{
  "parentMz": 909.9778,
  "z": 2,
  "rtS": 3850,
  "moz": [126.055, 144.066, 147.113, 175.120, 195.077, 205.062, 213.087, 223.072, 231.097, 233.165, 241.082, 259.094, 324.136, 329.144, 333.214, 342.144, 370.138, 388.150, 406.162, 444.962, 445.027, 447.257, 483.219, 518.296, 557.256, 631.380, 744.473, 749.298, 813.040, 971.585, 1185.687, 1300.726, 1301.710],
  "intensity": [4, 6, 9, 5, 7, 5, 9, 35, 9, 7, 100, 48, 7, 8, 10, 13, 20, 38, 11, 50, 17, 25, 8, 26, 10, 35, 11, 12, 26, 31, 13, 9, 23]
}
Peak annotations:
147.113 → y1 +K
333.214 → y3 +SV
447.257 → y4 +N
518.296 → y5 +A
631.380 → y6 +L
744.473 → y7 +I
971.585 → y9 +NL
1185.687 → y11 +DV
1300.726 → y12 +D
259.094 → b2 +[+42.0106]-ES
406.162 → b3 +F
749.298 → b6 +LDD
241.082 → b2-H2O
388.150 → b3-H2O
144.066 → a1
231.097 → a2
329.144 → int. DVN
Best candidate: [+42.0106]-ESFLDDVNLILANSVK
Est. probability: 90%
Modifications: acetylation on the N-terminus | Precursor error: -0.0 ppm | Precursor neutral mass: 1817.941 Da

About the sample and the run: The sample was sourced from Homo sapiens. Experimental condition: strain: Flp-In T-REx HEK293; material: cell lysate; genotype: stable expression of EGFP-CALCOCO1; treatment: bait: EGFP-CALCOCO1; extract: GFP immunoprecipitate. Protein cleavage by trypsin. Instrument: Q Exactive, HCD.